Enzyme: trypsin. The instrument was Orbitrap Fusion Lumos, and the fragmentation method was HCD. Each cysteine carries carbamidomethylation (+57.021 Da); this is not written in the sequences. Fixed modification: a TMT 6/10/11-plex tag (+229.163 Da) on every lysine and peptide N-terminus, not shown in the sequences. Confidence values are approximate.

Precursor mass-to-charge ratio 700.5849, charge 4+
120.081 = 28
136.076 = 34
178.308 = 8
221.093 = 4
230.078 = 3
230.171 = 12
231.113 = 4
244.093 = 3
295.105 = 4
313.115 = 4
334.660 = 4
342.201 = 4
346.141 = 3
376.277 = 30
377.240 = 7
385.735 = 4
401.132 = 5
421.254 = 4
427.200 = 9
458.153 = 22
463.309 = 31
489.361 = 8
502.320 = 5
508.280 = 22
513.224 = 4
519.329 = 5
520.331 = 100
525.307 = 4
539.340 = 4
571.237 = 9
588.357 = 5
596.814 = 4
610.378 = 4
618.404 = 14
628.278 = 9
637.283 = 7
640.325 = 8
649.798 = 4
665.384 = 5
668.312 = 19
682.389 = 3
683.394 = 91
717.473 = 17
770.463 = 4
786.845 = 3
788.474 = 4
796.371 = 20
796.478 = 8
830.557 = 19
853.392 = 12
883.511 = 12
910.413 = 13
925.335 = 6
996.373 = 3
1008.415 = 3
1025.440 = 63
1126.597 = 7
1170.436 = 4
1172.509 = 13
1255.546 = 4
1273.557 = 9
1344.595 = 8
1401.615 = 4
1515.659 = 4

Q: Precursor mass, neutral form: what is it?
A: Using (m/z − 1.00728) × 4, the mass is 2798.310 Da.

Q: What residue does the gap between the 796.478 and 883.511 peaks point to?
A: Delta = 87.033; match: serine (S) (residue mass 87.032).

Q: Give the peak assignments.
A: 376.277 [y1] | 463.309 [y2] | 520.331 [y3] | 683.394 [y4] | 342.201 [y4++] | 796.478 [y5] | 883.511 [y6] | 1126.597 [y9] | 377.240 [b1] | 508.280 [b2] | 668.312 [b3] | 796.371 [b4] | 853.392 [b5] | 910.413 [b6] | 1025.440 [b7] | 1172.509 [b8] | 1273.557 [b9] | 1344.595 [b10] | 1401.615 [b11] | 1515.659 [b12] | 502.320 [y3-H2O] | 665.384 [y4-H2O] | 1008.415 [b7-NH3] | 1255.546 [b9-H2O] | 221.093 [int(YG)] | 230.078 [int(GGD)] | 244.093 [int(GGE)] | 120.081 [imm. F] | 136.076 [imm. Y] | 230.171 [intact tag]

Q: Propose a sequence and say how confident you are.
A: FMCQGGDFTAGNGTGGESIYGSK (secure)

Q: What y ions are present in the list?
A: y1, y2, y3, y4, y5, y6 and y9.

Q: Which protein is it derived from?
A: Peptidyl-prolyl cis-trans isomerase CYP19-1 (CYP19-1, Q38900), residues 68 to 90; number of other genes with the same peptide: 1.